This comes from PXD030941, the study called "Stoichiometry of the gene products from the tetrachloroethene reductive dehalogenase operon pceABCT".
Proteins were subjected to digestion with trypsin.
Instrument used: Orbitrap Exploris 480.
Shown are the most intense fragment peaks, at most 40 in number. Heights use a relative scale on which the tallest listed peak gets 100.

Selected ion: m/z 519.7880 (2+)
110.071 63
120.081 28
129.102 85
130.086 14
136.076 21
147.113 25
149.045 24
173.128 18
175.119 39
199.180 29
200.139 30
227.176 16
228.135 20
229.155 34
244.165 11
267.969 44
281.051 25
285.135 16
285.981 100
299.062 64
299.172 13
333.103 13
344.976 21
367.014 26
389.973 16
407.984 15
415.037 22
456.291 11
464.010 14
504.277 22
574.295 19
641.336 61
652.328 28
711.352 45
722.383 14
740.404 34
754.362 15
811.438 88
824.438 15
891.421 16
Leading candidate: NLAVHLSER, probability 0.99
Modified residues: none; Molecular formula: C44H75N15O14; Monoisotopic mass: 1037.5618 Da; Bonds covered: 5 of 8; Neutral mass: 1037.561 Da; Cleavage: one end was not made by the enzyme
Interpreted peaks: 110.071: imm. H; 175.119: y(1); 200.139: a(2); 228.135: b(2); 299.172: b(3); 504.277: y(4); 641.336: y(5); 740.404: y(6); 811.438: y(7)